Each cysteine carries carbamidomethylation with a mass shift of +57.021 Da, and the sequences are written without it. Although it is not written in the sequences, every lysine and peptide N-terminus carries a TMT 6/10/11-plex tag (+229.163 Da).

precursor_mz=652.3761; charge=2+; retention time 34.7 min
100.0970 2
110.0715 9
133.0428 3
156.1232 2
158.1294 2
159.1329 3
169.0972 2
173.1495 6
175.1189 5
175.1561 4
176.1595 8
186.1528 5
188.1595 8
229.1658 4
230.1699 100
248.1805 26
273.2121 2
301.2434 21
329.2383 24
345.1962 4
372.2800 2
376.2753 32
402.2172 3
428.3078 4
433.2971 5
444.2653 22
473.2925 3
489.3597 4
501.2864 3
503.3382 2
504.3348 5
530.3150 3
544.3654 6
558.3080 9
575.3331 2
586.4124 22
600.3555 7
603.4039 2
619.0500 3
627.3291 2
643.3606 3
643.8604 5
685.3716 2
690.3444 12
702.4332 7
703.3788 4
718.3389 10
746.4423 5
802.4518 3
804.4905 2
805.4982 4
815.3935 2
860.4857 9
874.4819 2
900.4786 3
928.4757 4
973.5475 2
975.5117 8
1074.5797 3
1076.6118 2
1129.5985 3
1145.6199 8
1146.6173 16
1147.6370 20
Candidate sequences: {"VDNCPIK": "99%"}
PTMs: only the fixed ones; Chemical formula: C51[13C]8H100N12[15N]2O16S; Share of listed intensity explained: 58%; Bonds covered: 6 of 6; Protein: peptidylprolyl isomerase (FKBP2, A0A669B3U5); Species: Oreochromis niloticus; Observed mass: 1302.738 Da; Order not shown by the fragments: none
Fragment annotation: 133.04 imm C(cam), 230.17 cleaved tag, 301.24 a1, 329.24 b1, 376.28 y1, 444.27 b2, 489.36 y2, 530.32 a3, 558.31 b3, 586.41 y3, 643.86 parent-NH3^2, 690.34 a4, 718.34 b4, 746.44 y4, 815.39 b5, 860.49 y5, 900.48 a6, 928.48 b6, 975.51 y6

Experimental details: Source organism: Oreochromis niloticus niloticus. Experimental condition: fraction: 10. Digestion was done with trypsin. Instrument: Q Exactive, HCD.